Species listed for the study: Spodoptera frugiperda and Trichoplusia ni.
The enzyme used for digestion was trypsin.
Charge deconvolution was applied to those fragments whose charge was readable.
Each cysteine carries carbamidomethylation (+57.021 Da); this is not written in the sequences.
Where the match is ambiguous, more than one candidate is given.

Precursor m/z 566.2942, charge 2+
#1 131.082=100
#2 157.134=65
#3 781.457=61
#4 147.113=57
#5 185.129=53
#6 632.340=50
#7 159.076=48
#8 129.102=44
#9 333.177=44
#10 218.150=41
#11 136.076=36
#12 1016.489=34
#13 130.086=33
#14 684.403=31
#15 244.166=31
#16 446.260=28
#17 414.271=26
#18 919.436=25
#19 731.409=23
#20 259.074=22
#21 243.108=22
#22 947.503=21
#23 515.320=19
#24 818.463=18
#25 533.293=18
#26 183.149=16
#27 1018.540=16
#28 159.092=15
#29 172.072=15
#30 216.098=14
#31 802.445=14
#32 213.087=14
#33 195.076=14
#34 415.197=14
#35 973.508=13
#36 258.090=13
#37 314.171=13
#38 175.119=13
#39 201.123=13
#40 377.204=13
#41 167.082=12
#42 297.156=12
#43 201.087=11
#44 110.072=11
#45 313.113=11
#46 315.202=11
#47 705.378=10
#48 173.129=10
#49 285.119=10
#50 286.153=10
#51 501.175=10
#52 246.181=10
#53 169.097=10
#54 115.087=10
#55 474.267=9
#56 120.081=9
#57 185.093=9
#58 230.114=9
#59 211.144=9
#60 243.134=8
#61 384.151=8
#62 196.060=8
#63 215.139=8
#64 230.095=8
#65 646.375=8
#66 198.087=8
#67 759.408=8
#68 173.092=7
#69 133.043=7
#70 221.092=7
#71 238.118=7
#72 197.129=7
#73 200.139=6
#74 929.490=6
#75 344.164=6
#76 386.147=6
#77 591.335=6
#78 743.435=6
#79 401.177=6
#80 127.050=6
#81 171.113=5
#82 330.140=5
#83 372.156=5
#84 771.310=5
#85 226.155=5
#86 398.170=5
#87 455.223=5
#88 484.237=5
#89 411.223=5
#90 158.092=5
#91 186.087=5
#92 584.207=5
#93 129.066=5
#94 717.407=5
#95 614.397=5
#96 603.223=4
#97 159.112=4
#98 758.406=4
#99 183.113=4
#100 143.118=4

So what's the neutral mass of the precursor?
Result 1130.574 Da; calc: (m/z − 1.00728) × 2.

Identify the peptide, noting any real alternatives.
SAGNAVWLDAK
Certainty: very high

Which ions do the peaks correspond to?
147.113 (y1), 218.150 (y2), 333.177 (y3), 446.260 (y4), 632.340 (y5), 731.409 (y6), 802.445 (y7), 973.508 (y9), 159.076 (b2), 216.098 (b3), 330.140 (b4), 401.177 (b5), 129.102 (y1-H2O), 130.086 (y1-NH3), 200.139 (y2-H2O), 201.123 (y2-NH3), 198.087 (b3-H2O), 313.113 (b4-NH3), 384.151 (b5-NH3), 131.082 (a2), 243.108 (AGN internal), 415.197 (WLD internal), 159.092 (immonium W)